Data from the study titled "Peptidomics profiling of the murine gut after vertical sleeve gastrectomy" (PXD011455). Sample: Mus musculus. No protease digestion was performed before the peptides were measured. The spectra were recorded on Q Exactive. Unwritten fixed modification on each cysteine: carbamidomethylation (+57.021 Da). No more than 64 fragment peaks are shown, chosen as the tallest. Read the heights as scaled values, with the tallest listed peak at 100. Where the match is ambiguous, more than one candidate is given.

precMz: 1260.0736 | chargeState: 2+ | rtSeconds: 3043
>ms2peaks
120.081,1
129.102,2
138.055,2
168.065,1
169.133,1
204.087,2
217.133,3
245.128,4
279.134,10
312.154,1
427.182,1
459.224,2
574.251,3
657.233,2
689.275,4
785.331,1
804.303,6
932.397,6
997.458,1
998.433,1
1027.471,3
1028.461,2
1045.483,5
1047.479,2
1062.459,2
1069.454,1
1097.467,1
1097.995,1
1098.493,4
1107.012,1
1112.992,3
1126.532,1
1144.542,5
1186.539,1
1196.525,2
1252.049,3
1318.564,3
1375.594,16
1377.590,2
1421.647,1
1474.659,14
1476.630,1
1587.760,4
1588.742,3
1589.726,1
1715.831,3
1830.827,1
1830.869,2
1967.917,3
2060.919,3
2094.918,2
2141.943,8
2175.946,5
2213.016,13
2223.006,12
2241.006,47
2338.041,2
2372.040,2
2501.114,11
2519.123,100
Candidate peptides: {"FPVDDDDKIVGGYTCRESSVPY": 0.99}
Chemical formula: C110H163N27O39S; Matched intensity: 86%; Backbone bonds with an ion: 15 of 21; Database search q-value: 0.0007; Order not fixed by the main ion series: G12-Y13, T14-S19
Peak annotations: 120.081 -> imm(F), 217.133 -> a2, 245.128 -> b2, 279.134 -> y2, 312.154 -> int. PVD, 427.182 -> int. PVDD, 459.224 -> b4, 574.251 -> b5, 657.233 -> int. PVDDDD, 689.275 -> b6, 804.303 -> b7, 932.397 -> b8, 1027.471 -> b9-H2O, 1028.461 -> b9-NH3, 1045.483 -> b9, 1062.459 -> b19-H2O²⁺, 1098.493 -> y9, 1126.532 -> b10-H2O, 1144.542 -> b10, 1186.539 -> y21²⁺, 1318.564 -> y11, 1375.594 -> y12, 1421.647 -> b13, 1474.659 -> y13, 1587.760 -> y14, 1715.831 -> y15, 1830.869 -> y16, 2060.919 -> y18, 2141.943 -> b19, 2175.946 -> y19, 2213.016 -> a20, 2223.006 -> b20-H2O, 2241.006 -> b20, 2338.041 -> b21, 2372.040 -> y21, 2519.123 -> parent